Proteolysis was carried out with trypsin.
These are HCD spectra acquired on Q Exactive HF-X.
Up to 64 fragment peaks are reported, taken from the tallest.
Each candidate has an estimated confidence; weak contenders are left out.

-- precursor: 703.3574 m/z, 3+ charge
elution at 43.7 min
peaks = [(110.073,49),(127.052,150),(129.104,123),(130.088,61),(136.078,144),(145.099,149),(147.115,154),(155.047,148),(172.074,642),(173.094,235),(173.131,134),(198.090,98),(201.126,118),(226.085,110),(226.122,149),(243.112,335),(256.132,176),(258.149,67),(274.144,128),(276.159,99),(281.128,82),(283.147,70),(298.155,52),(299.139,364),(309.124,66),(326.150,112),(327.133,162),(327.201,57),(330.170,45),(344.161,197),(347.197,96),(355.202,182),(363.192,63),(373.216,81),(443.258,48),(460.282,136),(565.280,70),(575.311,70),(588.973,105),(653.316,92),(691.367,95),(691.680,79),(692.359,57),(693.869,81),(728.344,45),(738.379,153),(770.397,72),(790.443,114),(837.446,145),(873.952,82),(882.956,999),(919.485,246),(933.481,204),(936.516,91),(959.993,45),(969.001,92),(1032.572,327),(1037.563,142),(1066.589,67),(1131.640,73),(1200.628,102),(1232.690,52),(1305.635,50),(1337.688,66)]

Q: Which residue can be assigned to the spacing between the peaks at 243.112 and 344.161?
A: Gap 101.049: threonine (T), residue mass 101.048.

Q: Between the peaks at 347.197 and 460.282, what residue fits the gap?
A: The spacing of 113.085 matches leucine or isoleucine (L/I), whose residue mass is 113.084.

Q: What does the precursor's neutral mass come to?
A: Neutral mass: 2107.050 Da; formula: (m/z − 1.00728) × 3.

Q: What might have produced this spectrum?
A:
1. GNATPQTTHYTVVYDLAEK, probability 0.99

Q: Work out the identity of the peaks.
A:
mz,ion
110.073,Imm-H
129.104,y1-H2O
130.088,y1-NH3
136.078,Imm-Y
147.115,y1
155.047,b2-NH3
172.074,b2
173.131,internal-TV-CO
201.126,internal-TV
226.085,b3-NH3
226.122,internal-PQ
243.112,b3
258.149,y2-H2O
276.159,y2
326.150,b4-H2O
327.133,b4-NH3
330.170,y3-NH3
344.161,b4
347.197,y3
443.258,y4-NH3
460.282,y4
565.280,internal-PQTTH
575.311,y5
728.344,internal-PQTTHY
738.379,y6
770.397,y13^2+
837.446,y7
873.952,y15-H2O^2+
882.956,y15^2+
919.485,y8-NH3
933.481,y16^2+
936.516,y8
959.993,y17-H2O^2+
969.001,y17^2+
1037.563,y9
1200.628,y10
1337.688,y11
Another precursor seems to contribute: TATVIEVNTLSEK (2+), giving b2 173.094, b3 274.144, y3 363.192, y6 691.367, y7 790.443, y9 1032.572, y10 1131.640, y11 1232.690